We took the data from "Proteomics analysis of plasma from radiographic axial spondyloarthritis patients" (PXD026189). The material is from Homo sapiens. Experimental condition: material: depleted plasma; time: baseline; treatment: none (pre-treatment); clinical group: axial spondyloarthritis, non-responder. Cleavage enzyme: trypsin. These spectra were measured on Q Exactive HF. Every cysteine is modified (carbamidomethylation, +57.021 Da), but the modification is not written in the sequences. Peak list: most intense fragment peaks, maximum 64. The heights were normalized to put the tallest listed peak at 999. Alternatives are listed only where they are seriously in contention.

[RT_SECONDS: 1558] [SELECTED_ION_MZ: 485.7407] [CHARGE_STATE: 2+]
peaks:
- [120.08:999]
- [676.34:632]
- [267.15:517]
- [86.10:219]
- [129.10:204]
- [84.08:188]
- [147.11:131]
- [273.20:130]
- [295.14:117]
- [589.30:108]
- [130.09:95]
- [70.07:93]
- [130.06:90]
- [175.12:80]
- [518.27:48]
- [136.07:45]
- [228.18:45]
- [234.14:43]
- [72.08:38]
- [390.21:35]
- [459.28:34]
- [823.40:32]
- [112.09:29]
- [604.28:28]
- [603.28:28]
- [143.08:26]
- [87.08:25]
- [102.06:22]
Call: FFSAQTNR (confidence 0.99)
Mods: none; Formula: C43H63N13O13; Theoretical neutral mass: 969.4668 Da; Precursor mass error: +0.0 ppm; Order not shown by the fragments: T6-N7
Peak labels:
120.08 → immonium F
676.34 → y6+
267.15 → a2+
295.14 → b2+
589.30 → y5+
175.12 → y1+
518.27 → y4+
390.21 → y3+
823.40 → y7+
112.09 → immonium R-NH3